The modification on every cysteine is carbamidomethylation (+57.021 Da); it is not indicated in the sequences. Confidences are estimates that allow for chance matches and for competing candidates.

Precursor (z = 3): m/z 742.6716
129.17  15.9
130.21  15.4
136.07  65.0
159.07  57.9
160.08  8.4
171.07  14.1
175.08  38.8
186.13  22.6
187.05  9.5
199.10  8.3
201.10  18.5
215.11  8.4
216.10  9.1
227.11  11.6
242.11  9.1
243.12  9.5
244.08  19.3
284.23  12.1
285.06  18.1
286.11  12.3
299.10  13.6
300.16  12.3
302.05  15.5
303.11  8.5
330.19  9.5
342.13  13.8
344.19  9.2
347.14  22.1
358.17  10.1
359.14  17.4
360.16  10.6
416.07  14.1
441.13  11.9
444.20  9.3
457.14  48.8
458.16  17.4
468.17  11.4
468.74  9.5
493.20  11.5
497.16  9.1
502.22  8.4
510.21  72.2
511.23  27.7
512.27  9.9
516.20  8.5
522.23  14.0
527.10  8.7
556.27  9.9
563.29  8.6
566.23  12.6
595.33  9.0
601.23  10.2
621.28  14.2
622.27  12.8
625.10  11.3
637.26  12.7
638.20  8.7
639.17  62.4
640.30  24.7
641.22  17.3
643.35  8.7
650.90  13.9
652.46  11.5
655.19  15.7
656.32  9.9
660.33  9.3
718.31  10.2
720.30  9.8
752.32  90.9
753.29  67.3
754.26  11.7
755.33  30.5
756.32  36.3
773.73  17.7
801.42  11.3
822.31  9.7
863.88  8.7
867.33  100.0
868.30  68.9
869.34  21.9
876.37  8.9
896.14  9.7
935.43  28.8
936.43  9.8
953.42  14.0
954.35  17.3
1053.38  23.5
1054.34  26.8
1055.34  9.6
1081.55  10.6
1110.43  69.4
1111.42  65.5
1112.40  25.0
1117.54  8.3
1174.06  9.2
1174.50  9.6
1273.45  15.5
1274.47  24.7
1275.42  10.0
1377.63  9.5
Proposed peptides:
1) LGKPEDDPTYGWDIEYGDR (prob. 99%)
Chemical formula: C99H140N24O35
Error: +0.8 ppm
Backbone bonds with an ion: 12 of 18
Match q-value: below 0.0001
Organism: Trichodesmium erythraeum
Fragment matches: y1 (175.08), y3 (347.14), y4 (510.21), y5 (639.17), y6 (752.32), y7 (867.33), y8 (1053.38), y9 (1110.43), y10 (1273.45), y10++ (637.26), b2 (171.07), b3 (299.10), b7 (755.33), b9 (953.42), y4-NH3 (493.20), b9-H2O (935.43), Imm-Y (136.07), Imm-W (159.07), y4 isotope (511.23), y7 isotope (868.30), b9-H2O isotope (936.43)

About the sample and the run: Organism: Trichodesmium erythraeum IMS101. Recorded for this sample: strain: IMS101. The digesting enzyme was trypsin. Instrument = Orbitrap Fusion. MS2 resolution: low (0.5 m/z tolerance).